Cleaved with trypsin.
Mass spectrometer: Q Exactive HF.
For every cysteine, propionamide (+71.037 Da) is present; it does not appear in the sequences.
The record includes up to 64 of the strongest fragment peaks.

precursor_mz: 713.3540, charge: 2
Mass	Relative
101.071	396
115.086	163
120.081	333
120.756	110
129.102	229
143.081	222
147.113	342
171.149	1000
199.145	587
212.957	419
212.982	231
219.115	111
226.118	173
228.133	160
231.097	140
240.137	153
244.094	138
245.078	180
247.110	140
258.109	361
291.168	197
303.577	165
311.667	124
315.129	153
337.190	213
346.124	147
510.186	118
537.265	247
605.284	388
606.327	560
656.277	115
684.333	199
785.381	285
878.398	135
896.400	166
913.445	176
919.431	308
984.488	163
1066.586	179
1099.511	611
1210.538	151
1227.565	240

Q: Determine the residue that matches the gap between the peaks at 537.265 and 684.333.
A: The step is 147.068; phenylalanine (F) has residue mass 147.068 and matches it.

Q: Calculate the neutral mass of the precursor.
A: 1424.693 Da [(m/z − 1.00728) × 2].

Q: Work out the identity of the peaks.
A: 101.07 (immonium Q), 120.08 (immonium F), 129.10 (y1-H2O), 147.11 (y1), 171.15 (a2), 199.15 (b2), 219.12 (internal FA), 228.13 (internal VQ), 244.09 (internal QD), 315.13 (internal QDA), 337.19 (y2), 537.27 (y4), 605.28 (y10-H2O 2+), 684.33 (y5), 785.38 (y6), 896.40 (y7-NH3), 913.45 (y7), 984.49 (y8), 1099.51 (y9), 1210.54 (y10-NH3), 1227.57 (y10)

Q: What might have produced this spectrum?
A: VVQDAQTFAEW[+3.9949]K
Estimated probability: 0.90

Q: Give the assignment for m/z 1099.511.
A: The signal at m/z 1099.511 is annotated y9: the last 9 residues (DAQTFAEWK), charge 1+.

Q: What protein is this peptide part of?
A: Alpha-N-acetylgalactosaminidase (NAGA, Q58DH9), residues 138 to 149.

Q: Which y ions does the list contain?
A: y1, y2, y4, y5, y6, y7, y8, y9 and y10.

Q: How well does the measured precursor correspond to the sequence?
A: m/z (calc) = 713.3541; error = -0.1 ppm.